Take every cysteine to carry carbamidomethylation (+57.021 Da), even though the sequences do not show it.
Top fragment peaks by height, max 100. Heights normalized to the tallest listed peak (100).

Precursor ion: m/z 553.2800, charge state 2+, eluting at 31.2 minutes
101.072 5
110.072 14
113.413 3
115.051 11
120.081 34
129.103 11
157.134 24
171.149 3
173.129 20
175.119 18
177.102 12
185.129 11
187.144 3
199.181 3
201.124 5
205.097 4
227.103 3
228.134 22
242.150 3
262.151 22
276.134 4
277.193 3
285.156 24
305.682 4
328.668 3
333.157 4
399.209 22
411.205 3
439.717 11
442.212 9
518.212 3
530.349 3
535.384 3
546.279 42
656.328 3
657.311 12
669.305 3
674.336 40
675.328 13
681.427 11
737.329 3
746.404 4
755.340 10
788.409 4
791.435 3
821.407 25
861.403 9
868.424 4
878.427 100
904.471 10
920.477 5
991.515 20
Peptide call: [Carbamyl]-ALGFQFHSR
Est. probability: 0.90
Calculated mass: 1104.5465 Da
Precursor error: -0.9 ppm
Bonds covered: 8 of 8
Annotated peaks:
878.427 → y_7
546.279 → y_4
674.336 → y_5
120.081 → Imm-F
821.407 → y_6
285.156 → b_3
262.151 → y_2
228.134 → b_2
399.209 → y_3
991.515 → y_8
175.119 → y_1
110.072 → Imm-H
657.311 → y_5-NH3
177.102 → int(GF-CO)
115.051 → b_1
439.717 → y_7^2
861.403 → y_7-NH3
101.072 → Imm-Q
276.134 → int(FQ)
333.157 → int(GFQ)
205.097 → int(GF)
411.205 → y_6^2
656.328 → y_5-H2O
328.668 → y_5-H2O^2

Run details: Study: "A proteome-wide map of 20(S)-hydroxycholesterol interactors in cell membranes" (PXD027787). The biological material was derived from Mus musculus. Proteolysis: trypsin. Fragmentation | HCD.